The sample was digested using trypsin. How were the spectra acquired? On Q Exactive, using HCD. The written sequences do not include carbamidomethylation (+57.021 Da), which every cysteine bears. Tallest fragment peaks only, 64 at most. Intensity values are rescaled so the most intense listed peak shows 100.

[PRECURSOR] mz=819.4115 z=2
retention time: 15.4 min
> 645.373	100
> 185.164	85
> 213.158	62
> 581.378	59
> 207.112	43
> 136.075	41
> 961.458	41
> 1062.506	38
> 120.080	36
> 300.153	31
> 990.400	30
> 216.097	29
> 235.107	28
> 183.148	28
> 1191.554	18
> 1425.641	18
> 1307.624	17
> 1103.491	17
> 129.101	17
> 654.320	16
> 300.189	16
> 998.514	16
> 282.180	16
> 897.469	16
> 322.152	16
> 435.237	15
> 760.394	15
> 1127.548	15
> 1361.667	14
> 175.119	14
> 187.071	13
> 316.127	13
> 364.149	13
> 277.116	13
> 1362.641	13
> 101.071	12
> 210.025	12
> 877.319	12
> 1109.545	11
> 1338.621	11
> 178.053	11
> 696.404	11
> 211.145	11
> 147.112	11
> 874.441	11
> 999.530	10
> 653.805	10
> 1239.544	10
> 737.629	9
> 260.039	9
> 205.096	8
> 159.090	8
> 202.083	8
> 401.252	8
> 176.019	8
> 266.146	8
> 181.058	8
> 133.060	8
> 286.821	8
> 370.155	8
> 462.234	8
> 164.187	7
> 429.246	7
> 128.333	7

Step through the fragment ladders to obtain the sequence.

In neutral form, the 2+ precursor at m/z 819.4115 has a mass of 1636.808 Da.

y ions read from the C-terminal end; the starting point is water plus a proton (19.018):
y1 175.119: +156.101 = R
y2 322.152: +147.033 = M(+15.99)
y3 435.237: +113.085 = L/I
y5 645.373: +210.136 = a gap that fits L/I + P (order open)
y6 760.394: +115.021 = D
y7 874.441: +114.047 = N
y8 961.458: +87.017 = S
y9 1062.506: +101.048 = T
y10 1191.554: +129.048 = E
y11 1338.621: +147.067 = F
y12 1425.641: +87.020 = S
MH+ - last y ion: 212.17 = residues left unassigned

The b ladder begins at 1.007 (a proton) and is read from the N-terminus:
b2 213.158: +212.151 = a gap that fits L/I + V (order open)
b3 300.189: +87.031 = S

From these steps alone: {212.151}SFETSND{210.136}LM(+15.99)R. I and L are not distinguished.

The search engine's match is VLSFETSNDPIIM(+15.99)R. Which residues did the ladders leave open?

212.151: VL, 212.152 by calculation
210.136: PI, 210.137 by calculation
Whole peptide: calculated 1636.813 Da, measured 1636.808.

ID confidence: secure, 99%
What each peak is: y1 at 175.119; y2 at 322.152; y3 at 435.237; y5 at 645.373; y6 at 760.394; y7 at 874.441; y8 at 961.458; y9 at 1062.506; y10 at 1191.554; y11 at 1338.621; y12 at 1425.641; b2 at 213.158; b3 at 300.189; y8-CH4SO at 897.469; y9-CH4SO at 998.514; b3-H2O at 282.180; b4-H2O at 429.246; a2 at 185.164; SF-CO internal at 207.112; SF internal at 235.107; FE internal at 277.116; SFE internal at 364.149; immonium F at 120.080